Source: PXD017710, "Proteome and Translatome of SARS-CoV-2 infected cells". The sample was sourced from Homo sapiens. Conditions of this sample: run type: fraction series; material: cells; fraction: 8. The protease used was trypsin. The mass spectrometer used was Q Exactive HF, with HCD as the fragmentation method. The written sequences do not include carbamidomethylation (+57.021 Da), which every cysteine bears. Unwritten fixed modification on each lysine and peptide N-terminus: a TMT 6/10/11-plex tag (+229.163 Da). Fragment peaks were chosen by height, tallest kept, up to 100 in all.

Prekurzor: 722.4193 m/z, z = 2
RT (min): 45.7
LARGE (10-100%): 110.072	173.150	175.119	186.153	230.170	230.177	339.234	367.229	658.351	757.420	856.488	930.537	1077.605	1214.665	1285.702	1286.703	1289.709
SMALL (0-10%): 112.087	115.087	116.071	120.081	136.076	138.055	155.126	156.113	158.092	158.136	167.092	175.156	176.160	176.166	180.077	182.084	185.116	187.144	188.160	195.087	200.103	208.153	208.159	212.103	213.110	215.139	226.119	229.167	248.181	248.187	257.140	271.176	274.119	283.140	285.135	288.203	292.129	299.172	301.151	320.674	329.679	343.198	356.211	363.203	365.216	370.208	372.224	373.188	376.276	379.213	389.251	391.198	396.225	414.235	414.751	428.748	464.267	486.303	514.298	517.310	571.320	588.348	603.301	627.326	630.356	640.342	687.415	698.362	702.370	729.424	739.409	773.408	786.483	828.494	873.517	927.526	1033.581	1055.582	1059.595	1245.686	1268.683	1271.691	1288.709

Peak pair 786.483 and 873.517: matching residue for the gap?
The gap equals 87.034 and corresponds to serine (S), which has a residue mass of 87.032.

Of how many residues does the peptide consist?
Residues: 11.

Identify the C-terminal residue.
It is arginine (R).

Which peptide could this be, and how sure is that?
HFGSVVAQTIR
ID confidence: 0.99

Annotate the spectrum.
y1: 175.12
y2: 288.20
y3: 389.25
y4: 517.31
y5: 588.35
y6: 687.42
y7: 786.48
y8: 873.52
y9: 930.54
y10: 1077.61
b1: 367.23
b2: 514.30
b3: 571.32
b4: 658.35
b5: 757.42
b5++: 379.21
b6: 856.49
b6++: 428.75
b7: 927.53
b7++: 464.27
b8: 1055.58
y1-NH3: 158.09
y2-NH3: 271.18
y3-NH3: 372.22
y10-H2O: 1059.60
b4-H2O: 640.34
b5-H2O: 739.41
b5-H2O++: 370.21
a1: 339.23
a2: 486.30
a4: 630.36
a5: 729.42
a6: 828.49
internal TI-CO: 187.14
internal AQ: 200.10
internal TI: 215.14
internal FGS-H2O: 274.12
internal AQT-H2O: 283.14
internal FGS: 292.13
internal VAQ: 299.17
internal AQT: 301.15
internal QTI: 343.20
internal FGSV: 391.20
internal AQTI: 414.24
imm. H: 110.07
imm. R-NH3: 112.09
imm. F: 120.08
cleaved tag: 230.17